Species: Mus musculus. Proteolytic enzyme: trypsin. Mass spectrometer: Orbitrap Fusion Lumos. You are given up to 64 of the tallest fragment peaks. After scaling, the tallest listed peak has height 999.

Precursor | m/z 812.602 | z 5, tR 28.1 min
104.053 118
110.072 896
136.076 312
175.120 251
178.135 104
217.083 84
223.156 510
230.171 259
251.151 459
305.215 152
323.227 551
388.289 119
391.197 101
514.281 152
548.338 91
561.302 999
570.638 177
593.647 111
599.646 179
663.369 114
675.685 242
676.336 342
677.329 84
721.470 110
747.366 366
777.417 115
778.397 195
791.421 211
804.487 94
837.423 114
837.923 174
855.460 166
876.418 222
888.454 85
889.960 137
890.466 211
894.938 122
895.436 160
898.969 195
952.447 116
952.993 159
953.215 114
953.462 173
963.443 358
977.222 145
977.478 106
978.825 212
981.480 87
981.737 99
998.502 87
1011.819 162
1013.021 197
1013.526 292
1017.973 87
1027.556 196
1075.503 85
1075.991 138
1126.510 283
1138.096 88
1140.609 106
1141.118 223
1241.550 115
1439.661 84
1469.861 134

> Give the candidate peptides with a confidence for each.
[TMTpro]-HLTQQDTRPAEQSLDMDDK[TMTpro]DYSEADGLSER
P(correct): 99%
Other contenders: -

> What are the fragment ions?
104.05 imm. M
110.07 imm. H
136.08 imm. Y
175.12 y1
217.08 DT internal
305.22 cleaved tag
391.20 y3
514.28 b6^2
548.34 DK[TMTpro] internal
561.30 y5
570.64 b12^3
599.65 b13^3
663.37 DDK[TMTpro] internal
675.69 b15^3
676.34 y6
747.37 y7
778.40 DDK[TMTpro]D internal
791.42 b11^2
837.42 y12^2
837.92 y12^2 13C
855.46 b12^2
876.42 y8
889.96 b13-H2O^2
890.47 b13-NH3^2
894.94 y13^2
895.44 y13^2 13C
898.97 b13^2
952.45 y14^2
963.44 y9
1013.02 b15^2
1013.53 b15^2 13C
1017.97 y15^2
1027.56 b6
1126.51 y10